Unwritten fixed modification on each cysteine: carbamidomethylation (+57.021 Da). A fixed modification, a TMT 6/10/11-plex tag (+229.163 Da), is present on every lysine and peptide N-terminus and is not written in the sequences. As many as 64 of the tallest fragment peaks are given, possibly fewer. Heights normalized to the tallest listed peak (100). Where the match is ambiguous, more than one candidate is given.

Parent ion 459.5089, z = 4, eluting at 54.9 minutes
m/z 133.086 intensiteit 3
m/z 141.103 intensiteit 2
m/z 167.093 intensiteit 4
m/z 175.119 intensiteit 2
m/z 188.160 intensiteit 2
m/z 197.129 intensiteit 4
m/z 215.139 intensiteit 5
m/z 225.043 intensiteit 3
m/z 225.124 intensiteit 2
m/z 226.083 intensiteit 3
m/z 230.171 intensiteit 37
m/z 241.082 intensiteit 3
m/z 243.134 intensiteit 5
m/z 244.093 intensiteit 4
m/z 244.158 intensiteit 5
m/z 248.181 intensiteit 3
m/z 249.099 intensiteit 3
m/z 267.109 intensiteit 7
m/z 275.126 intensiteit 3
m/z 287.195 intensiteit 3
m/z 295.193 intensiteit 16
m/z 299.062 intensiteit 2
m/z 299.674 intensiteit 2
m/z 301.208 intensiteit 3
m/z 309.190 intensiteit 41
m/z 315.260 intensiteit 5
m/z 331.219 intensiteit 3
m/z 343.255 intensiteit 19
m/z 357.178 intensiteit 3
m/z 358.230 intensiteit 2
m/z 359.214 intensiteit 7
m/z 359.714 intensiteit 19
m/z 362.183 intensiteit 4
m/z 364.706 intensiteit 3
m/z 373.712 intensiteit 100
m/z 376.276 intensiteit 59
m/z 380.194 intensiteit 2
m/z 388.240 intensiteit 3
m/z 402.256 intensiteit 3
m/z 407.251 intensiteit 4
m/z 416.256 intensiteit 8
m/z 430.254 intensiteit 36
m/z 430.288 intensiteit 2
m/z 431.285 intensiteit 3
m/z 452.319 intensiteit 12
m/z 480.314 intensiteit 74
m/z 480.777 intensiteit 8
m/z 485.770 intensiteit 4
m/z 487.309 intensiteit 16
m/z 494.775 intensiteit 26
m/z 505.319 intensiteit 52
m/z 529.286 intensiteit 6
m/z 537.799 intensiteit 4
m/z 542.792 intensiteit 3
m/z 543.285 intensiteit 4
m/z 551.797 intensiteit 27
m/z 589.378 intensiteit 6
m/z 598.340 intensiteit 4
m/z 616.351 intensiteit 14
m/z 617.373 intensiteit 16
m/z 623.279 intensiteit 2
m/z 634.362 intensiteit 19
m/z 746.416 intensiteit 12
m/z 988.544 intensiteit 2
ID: LHHELENVEEK [almost certain]
PTMs: only the fixed ones
Elemental formula: C75[13C]8H133N19[15N]2O25
Calculated mass: 1833.9991 Da
Mass error: +4.0 ppm
Bonds covered: 10 of 10
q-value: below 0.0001
Source protein: Microtubule cross-linking factor 3 (Mtcl3, Q6NZL0)
Residues: 449-459
Organism: Mus musculus
Order taken from the database: none
Peak identities:
215.139  internal EL-CO
225.124  internal EL-H2O
226.083  internal EN-H2O
230.171  whole tag
243.134  internal EL
244.093  internal EN
244.158  y2-H2O^2+
249.099  internal HE-H2O
267.109  internal HE
275.126  internal HH
309.190  b3^2+
315.260  a1
343.255  b1
357.178  internal LEN
362.183  internal HEL-H2O
364.706  b4-H2O^2+
373.712  b4^2+
376.276  y1
380.194  internal HEL
430.254  b5^2+
452.319  a2
480.314  b2
485.770  b6-H2O^2+
487.309  y2-H2O
494.775  b6^2+
505.319  y2
542.792  b7-H2O^2+
543.285  b7-NH3^2+
551.797  b7^2+
589.378  a3
616.351  y3-H2O
617.373  b3
634.362  y3
746.416  b4
988.544  b6

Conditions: The origin of the sample is Mus musculus. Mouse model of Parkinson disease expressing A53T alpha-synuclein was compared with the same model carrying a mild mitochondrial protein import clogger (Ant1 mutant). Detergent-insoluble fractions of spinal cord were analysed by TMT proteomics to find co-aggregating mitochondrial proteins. The sample: material: spinal cord, Triton X-100 insoluble fraction; extract: 0.5% Triton X-100 insoluble fraction. Protease used: trypsin. Note that the instrument was Orbitrap Fusion Lumos.